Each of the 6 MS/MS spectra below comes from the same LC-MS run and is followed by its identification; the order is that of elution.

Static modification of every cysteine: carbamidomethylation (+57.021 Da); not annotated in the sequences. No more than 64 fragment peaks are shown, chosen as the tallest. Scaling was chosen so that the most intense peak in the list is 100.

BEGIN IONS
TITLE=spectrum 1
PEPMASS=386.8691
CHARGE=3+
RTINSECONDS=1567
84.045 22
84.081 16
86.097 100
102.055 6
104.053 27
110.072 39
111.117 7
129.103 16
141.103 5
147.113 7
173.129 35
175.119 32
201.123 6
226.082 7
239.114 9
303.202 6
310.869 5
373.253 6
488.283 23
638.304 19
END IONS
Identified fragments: {"86.10": "immonium L/I", "104.05": "immonium M", "110.07": "immonium H", "173.13": "internal LS-CO", "175.12": "y1+", "201.12": "internal LS", "239.11": "b2+", "373.25": "y3+", "488.28": "y4+"}
First choice: THTLSMDVVR
Reliability: 90%
Competing matches: none
PTMs: none; Elemental formula: C48H83N15O16S

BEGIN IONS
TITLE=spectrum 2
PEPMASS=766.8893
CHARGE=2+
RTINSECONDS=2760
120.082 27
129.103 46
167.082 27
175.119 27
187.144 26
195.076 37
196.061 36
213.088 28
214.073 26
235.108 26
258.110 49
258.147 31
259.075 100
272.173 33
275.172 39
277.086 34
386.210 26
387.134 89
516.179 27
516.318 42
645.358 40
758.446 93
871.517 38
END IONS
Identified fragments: {"129.10": "y1-H2O+", "213.09": "b2-CH4SO+", "258.11": "internal QE", "258.15": "y2-NH3+", "259.08": "b2-H2O+", "275.17": "y2+", "277.09": "b2+", "386.21": "y3-NH3+", "387.13": "b3-H2O+", "516.18": "b4-H2O+", "516.32": "y4+", "645.36": "y5+", "758.45": "y6+", "871.52": "y7+"}
First choice: EM[Oxidation]QEQLLELQQK
Reliability: 90%
Competing matches: none
PTMs: oxidation on M2; Elemental formula: C64H109N17O24S

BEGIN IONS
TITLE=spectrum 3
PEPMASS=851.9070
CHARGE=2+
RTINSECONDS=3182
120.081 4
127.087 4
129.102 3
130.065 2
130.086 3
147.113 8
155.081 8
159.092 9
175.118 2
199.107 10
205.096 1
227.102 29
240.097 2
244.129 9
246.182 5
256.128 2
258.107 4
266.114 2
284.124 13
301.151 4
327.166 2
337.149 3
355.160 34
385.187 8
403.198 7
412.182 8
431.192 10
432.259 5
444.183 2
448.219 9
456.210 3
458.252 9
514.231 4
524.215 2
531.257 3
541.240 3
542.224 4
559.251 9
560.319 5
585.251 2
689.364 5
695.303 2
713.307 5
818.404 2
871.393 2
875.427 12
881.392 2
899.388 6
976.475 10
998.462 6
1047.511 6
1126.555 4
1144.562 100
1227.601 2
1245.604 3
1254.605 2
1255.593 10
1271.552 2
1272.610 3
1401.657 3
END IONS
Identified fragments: {"120.08": "immonium F", "127.09": "internal GP-CO", "129.10": "y1-H2O+", "130.09": "y1-NH3+", "147.11": "y1+", "155.08": "internal GP", "159.09": "immonium W", "199.11": "internal PE-CO", "205.10": "b2+", "227.10": "internal PE", "240.10": "internal EQ-H2O", "246.18": "y2+", "258.11": "internal EQ", "266.11": "internal GPE-H2O", "284.12": "internal GPE", "327.17": "internal PATG", "337.15": "internal PEQ-H2O", "355.16": "internal PEQ", "403.20": "a4+", "412.18": "internal GPEQ", "431.19": "b4+", "432.26": "y3+", "456.21": "internal PATGE", "531.26": "a5+", "541.24": "b5-H2O+", "542.22": "b5-NH3+", "559.25": "b5+", "560.32": "y4+", "585.25": "internal PATGEE", "689.36": "y5+", "818.40": "y6+", "875.43": "y7+", "976.48": "y8+", "1047.51": "y9+", "1126.56": "y10-H2O+", "1144.56": "y10+", "1254.61": "y11-H2O+", "1255.59": "y11-NH3+", "1271.55": "b12+", "1272.61": "y11+", "1401.66": "y12+"}
First choice: FGPEQPATGEEQWVK
Reliability: 99%
Competing matches: none
PTMs: none; Elemental formula: C77H111N19O25

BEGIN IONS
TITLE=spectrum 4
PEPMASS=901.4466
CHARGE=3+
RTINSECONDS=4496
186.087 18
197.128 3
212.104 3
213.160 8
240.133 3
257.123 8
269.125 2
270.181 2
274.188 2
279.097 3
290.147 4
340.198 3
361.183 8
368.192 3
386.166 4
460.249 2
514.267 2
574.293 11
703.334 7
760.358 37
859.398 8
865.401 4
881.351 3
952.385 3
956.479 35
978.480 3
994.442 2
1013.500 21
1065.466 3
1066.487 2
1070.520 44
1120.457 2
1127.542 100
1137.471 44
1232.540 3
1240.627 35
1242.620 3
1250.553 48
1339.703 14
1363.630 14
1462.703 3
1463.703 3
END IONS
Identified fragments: {"186.09": "b2+", "197.13": "internal PV", "212.10": "internal GGP", "213.16": "internal IV", "257.12": "b3+", "269.13": "internal GGGP", "270.18": "internal VLG", "279.10": "internal YD", "290.15": "y2+", "361.18": "y3+", "386.17": "b4+", "460.25": "y4+", "514.27": "b5+", "574.29": "y5+", "703.33": "y6+", "760.36": "y7+", "956.48": "y9+", "978.48": "y19-NH3++", "1013.50": "y10+", "1070.52": "y11+", "1127.54": "y12+", "1137.47": "b10+", "1232.54": "b11-H2O+", "1240.63": "y13+", "1250.55": "b11+", "1339.70": "y14+", "1363.63": "b12+", "1462.70": "b13+", "1463.70": "b13+ M+1"}
First choice: NAAEKTDEYDLIVLGGGPVGENVADR
Reliability: 99%
Competing matches: none
PTMs: none; Elemental formula: C115H184N32O43

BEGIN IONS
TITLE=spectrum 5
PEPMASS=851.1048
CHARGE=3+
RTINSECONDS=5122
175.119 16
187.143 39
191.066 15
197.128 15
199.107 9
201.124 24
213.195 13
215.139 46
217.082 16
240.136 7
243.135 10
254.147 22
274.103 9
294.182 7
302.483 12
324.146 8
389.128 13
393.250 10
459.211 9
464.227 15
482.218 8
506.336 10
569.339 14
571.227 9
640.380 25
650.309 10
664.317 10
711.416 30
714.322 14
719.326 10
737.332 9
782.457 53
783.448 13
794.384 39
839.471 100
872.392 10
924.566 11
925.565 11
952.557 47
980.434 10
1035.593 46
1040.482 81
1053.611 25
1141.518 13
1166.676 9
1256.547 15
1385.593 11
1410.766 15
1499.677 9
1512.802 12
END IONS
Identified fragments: {"187.14": "internal IT-CO", "191.07": "y2+", "197.13": "internal IT-H2O", "199.11": "internal TP", "201.12": "internal SI", "215.14": "internal IT", "217.08": "internal DT", "243.14": "internal LE", "324.15": "internal HW", "459.21": "internal TLED", "464.23": "internal PAGTH", "482.22": "internal GTHW", "569.34": "b5+", "640.38": "b6+", "650.31": "internal PAGTHW", "711.42": "b7+", "714.32": "y6+", "782.46": "b8+", "839.47": "b9+", "872.39": "y8+", "924.57": "a10+", "925.57": "a10+ M+1", "952.56": "b10+", "1035.59": "b11-H2O+", "1040.48": "y10+", "1053.61": "b11+", "1141.52": "y11+", "1166.68": "b12+", "1256.55": "y12+", "1385.59": "y13+", "1410.77": "b14+"}
First choice: IRDAIAAAGITLEDTPAGTHWSIDG
Reliability: 90%
Competing matches: none
PTMs: none; Elemental formula: C111H175N31O38

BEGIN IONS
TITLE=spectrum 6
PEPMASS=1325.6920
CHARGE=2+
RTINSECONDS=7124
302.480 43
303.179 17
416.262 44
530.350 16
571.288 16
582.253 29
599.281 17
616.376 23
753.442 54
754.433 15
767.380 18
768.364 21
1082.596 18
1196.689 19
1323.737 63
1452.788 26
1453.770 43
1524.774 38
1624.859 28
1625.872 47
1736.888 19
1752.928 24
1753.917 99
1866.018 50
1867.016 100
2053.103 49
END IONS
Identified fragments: {"303.18": "y2+", "416.26": "y3+", "571.29": "a6+", "582.25": "b6-NH3+", "599.28": "b6+", "616.38": "y5+", "753.44": "y6+", "767.38": "b8-H2O+", "768.36": "b8-NH3+", "1082.60": "y9+", "1323.74": "y12+", "1452.79": "y13+", "1624.86": "y15+", "1625.87": "y15+ M+1", "1752.93": "y16+", "1866.02": "y17+", "1867.02": "y17+ M+1"}
First choice: NAQDGISVIQTAEGALTEVHSILQR
Reliability: 90%
Competing matches: none
PTMs: none; Elemental formula: C112H188N34O40

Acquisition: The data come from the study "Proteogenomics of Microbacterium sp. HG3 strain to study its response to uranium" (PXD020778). The specimen is from Microbacterium sp. Proteins were separated by SDS-PAGE, gel bands were excised and digested with trypsin, and peptides were analysed by nanoLC-MS/MS with a 180-min gradient on a Q Exactive HF. Sample conditions: strain: HG3. Proteolysis: trypsin. Instrument used: Q Exactive HF.